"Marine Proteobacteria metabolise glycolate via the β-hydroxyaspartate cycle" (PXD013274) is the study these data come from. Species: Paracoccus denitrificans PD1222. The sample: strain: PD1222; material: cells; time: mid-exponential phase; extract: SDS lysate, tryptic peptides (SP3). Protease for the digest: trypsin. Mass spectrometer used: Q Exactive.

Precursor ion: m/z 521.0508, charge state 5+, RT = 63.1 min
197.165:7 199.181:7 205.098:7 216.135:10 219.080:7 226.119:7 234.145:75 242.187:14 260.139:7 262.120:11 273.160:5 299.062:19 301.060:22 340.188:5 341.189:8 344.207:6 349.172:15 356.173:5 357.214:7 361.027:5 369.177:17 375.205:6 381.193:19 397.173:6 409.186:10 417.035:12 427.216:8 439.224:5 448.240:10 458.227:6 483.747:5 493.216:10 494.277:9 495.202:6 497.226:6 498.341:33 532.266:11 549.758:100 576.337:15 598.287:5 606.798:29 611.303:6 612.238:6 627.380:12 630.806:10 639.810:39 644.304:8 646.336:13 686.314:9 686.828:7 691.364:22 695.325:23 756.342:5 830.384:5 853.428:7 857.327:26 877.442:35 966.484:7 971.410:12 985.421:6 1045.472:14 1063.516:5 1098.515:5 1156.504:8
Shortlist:
  LKDMEVHMGGPQGGTWWDKVDSK | 0.99
Mods: none
Formula: C114H173N31O35S2
Monoisotopic mass: 2600.2152 Da
Mass error: +0.9 ppm
Share of listed intensity explained: 51%
Bonds covered: 14 of 22
From protein: 2,3,4,5-tetrahydropyridine-2,6-dicarboxylate N-succinyltransferase (dapD, A1B507)
Taxon: Paracoccus denitrificans
Order taken from the database: L1-K2, M4-H7, M8-G10, G14-T15, S22-K23
Assignments: 216.135: y2-18, 226.119: internal PQ, 234.145: y2, 242.187: b2, 340.188: b3-17, 349.172: y3, 357.214: b3, 427.216: b7^2+, 439.224: y7^2+, 448.240: y4, 458.227: internal DKVD, 532.266: y8^2+, 549.758: b10^2+, 576.337: y5, 598.287: b11^2+, 611.303: y10^2+, 630.806: y11-18^2+, 639.810: y11^2+, 691.364: y6, 695.325: y12-17^2+, 853.428: b7, 877.442: y7, 1063.516: y8, 1098.515: b10